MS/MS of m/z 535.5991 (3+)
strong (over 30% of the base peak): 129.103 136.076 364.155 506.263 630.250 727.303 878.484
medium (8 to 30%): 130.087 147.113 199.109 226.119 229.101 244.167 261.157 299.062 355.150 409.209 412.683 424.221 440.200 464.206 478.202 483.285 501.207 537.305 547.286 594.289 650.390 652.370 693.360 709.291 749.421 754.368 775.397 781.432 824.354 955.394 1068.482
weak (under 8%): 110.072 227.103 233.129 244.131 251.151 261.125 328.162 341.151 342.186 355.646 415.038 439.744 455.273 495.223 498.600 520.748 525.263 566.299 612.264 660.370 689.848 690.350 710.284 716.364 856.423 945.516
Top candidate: PEDRNDPMLLYNK [confident]
Molecular formula: C69H109N19O23S; Calculated mass: 1603.7664 Da; Error: +5.6 ppm; Intensity explained: 60%; Backbone bonds with an ion: 9 of 12; Source protein: Neprilysin (MME, P08473); Protein positions: 290-302; Organism: Homo sapiens
Peak labels: 129.103: y1-H2O; 130.087: y1-NH3; 136.076: imm. Y; 147.113: y1; 199.109: a2; 227.103: b2; 229.101: internal PM; 244.131: y2-NH3; 261.157: y2; 342.186: internal PML; 355.150: b6-H2O²⁺; 355.646: b6-NH3²⁺; 364.155: b6²⁺; 412.683: b7²⁺; 424.221: y3; 439.744: y7²⁺; 455.273: internal PMLL; 478.202: b8²⁺; 501.207: internal DRND; 537.305: y4; 650.390: y5; 689.848: y11²⁺; 690.350: y11²⁺ iso1; 709.291: b6-H2O; 727.303: b6; 754.368: y12²⁺; 781.432: y6; 824.354: b7; 878.484: y7; 955.394: b8; 1068.482: b9

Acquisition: The sample was taken from Homo sapiens. Proteins were digested with trypsin. Note that fragmentation was by HCD.